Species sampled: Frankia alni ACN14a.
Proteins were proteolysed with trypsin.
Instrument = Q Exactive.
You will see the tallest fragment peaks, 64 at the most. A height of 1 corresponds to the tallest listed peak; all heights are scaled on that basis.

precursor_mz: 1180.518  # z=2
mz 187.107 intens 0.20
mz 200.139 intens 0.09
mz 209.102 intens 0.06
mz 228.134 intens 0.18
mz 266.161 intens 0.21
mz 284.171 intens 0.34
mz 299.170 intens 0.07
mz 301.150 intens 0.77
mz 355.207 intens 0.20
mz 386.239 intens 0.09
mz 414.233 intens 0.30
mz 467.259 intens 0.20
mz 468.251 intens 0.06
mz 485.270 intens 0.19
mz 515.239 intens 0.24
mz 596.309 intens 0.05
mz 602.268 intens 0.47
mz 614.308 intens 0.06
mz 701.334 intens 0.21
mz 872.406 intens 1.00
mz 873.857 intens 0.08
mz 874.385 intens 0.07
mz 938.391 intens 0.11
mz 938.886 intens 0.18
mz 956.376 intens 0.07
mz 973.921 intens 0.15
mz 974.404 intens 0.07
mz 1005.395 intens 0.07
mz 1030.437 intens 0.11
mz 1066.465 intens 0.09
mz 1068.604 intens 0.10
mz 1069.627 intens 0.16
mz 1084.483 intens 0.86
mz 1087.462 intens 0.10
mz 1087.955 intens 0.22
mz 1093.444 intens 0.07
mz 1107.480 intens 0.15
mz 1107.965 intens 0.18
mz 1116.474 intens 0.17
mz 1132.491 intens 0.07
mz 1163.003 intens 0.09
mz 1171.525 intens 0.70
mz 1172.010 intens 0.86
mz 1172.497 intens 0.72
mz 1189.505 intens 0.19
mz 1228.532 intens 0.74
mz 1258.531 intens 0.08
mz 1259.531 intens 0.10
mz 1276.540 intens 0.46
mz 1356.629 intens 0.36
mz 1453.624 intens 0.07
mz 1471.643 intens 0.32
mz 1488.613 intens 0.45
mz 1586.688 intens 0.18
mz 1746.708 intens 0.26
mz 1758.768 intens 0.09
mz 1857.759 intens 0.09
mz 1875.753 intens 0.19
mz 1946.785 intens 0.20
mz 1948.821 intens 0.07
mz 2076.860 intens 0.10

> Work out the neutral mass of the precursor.
The value is 2359.021 Da, the product of (m/z − 1.00728) and 2.

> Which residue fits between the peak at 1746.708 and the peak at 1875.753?
They sit 129.045 apart, and that matches glutamate (E) (residue mass 129.043).

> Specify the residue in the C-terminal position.
That is lysine (K).

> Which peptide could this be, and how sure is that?
SVNLAEC[Carbamidomethyl]DDKGSPDGNVSC[Carbamidomethyl]AHK - 99%

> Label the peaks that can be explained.
b2 (187.107) | internal-NL-CO (200.139) | internal-AH (209.102) | internal-NL (228.134) | y2-H2O (266.161) | y2 (284.171) | internal-NLA (299.170) | b3 (301.150) | y3 (355.207) | a4 (386.239) | b4 (414.233) | b5-H2O (467.259) | b5-NH3 (468.251) | b5 (485.270) | y4 (515.239) | b6-H2O (596.309) | y5 (602.268) | b6 (614.308) | y6 (701.334) | y8 (872.406) | y16 2+ (873.857) | y17 2+ (938.391) | y17 2+ 13C (938.886) | y19 2+ (1030.437) | y10-H2O (1066.465) | y10 (1084.483) | y20 2+ (1087.462) | y20 2+ 13C (1087.955) | b10 (1132.491) | y11 (1171.525) | p-NH3 2+ (1172.010) | b11-NH3 (1172.497) | b11 (1189.505) | y12 (1228.532) | b12-H2O (1258.531) | b12-NH3 (1259.531) | b12 (1276.540) | y13 (1356.629) | y14-H2O (1453.624) | y14 (1471.643) | b14 (1488.613) | y15 (1586.688) | y16 (1746.708) | b17 (1758.768) | y17-H2O (1857.759) | y17 (1875.753) | y18 (1946.785) | b20 (2076.860)

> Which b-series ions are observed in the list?
b2, b3, b4, b5, b6, b10, b11, b12, b14, b17 and b20.

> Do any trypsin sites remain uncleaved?
Missed cleavages: 1; C-terminal to K10.

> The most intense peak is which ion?
The ion at m/z 872.406 is y8, corresponding to the last 8 residues (GNVSCAHK), charge 1+.

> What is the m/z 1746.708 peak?
m/z 1746.708 represents y16, namely the last 16 residues (CDDKGSPDGNVSCAHK), charge 1+.